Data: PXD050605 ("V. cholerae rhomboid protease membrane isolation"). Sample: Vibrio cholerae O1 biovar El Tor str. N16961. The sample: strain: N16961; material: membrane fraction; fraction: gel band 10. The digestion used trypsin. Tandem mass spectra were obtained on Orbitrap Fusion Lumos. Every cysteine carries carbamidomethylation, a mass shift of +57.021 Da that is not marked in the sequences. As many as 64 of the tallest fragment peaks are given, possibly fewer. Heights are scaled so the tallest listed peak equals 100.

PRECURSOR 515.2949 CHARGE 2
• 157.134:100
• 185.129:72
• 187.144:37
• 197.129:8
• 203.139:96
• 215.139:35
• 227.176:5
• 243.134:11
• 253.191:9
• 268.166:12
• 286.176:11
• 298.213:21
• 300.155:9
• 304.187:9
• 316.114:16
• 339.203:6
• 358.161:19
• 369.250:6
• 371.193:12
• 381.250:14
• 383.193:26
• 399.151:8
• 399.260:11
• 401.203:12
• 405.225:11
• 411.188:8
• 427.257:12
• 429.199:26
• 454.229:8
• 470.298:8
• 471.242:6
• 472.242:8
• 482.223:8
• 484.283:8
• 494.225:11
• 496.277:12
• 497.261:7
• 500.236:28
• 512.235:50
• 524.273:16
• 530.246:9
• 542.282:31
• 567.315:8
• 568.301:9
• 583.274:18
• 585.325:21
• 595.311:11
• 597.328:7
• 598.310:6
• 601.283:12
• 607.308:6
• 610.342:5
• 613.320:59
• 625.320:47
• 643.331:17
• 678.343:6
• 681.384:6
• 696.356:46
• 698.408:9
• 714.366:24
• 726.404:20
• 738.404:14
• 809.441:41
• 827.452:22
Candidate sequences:
1. ALIEDALTLA - 0.99
Modified residues: none
Elemental formula: C46H80N10O16
Precursor mass error: -0.1 ppm
Backbone bonds with an ion: 7 of 9
Precursor neutral mass: 1028.575 Da
Residues the ladder does not order: A1-L2, L9-A10
Interpreted peaks:
203.14  y2+
304.19  y3+
185.13  b2+
298.21  b3+
427.26  b4+
542.28  b5+
613.32  b6+
726.40  b7+
827.45  b8+
286.18  y3-H2O+
399.26  y4-H2O+
470.30  y5-H2O+
585.33  y6-H2O+
714.37  y7-H2O+
524.27  b5-H2O+
595.31  b6-H2O+
809.44  b8-H2O+
157.13  a2+
698.41  a7+
187.14  int. LT-CO
197.13  int. LT-H2O
215.14  int. LT
227.18  int. LI
243.13  int. IE
300.16  int. DAL
316.11  int. EDA
358.16  int. IED
401.20  int. DALT
429.20  int. IEDA
471.24  int. LIED